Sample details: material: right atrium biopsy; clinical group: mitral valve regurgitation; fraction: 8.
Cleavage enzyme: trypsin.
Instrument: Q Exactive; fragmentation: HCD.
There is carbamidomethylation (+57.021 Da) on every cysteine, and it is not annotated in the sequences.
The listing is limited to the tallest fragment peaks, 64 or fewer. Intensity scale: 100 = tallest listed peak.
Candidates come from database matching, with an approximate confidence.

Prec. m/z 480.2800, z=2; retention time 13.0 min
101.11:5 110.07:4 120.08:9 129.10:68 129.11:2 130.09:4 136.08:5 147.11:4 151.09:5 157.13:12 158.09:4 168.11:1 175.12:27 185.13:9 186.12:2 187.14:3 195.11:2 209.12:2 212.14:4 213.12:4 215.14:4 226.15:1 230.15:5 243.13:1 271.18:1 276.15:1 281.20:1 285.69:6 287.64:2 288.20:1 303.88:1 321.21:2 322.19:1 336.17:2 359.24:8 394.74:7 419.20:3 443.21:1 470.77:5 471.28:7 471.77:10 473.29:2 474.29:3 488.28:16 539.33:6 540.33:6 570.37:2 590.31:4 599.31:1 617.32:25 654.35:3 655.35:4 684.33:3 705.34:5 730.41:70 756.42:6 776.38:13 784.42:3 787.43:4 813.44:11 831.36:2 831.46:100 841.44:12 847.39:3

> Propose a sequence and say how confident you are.
KTLEEAIR, secure

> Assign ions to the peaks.
831.46 = y7, 730.41 = y6, 175.12 = y1, 617.32 = y5, 488.28 = y4, 157.13 = AI-CO internal, 813.44 = y7-H2O, 471.77 = p-NH3++, 185.13 = AI internal, 359.24 = y3, 471.28 = p-H2O++, 101.11 = a1, 230.15 = b2, 158.09 = y1-NH3, 212.14 = b2-H2O, 213.12 = b2-NH3, 215.14 = TL internal, 187.14 = TL-CO internal, 243.13 = LE internal, 271.18 = y2-NH3, 443.21 = LEEA internal, 599.31 = y5-H2O, 288.20 = y2

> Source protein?
Annexin A11 (ANXA11, P50995), residues 320 to 327.

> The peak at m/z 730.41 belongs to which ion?
m/z: 730.41 | Ion: y6 | Description: the last 6 residues (LEEAIR), charge 1+

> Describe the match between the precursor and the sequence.
Against the calculated m/z of 480.2796, the error is +0.7 ppm.

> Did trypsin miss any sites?
1 altogether: after K1.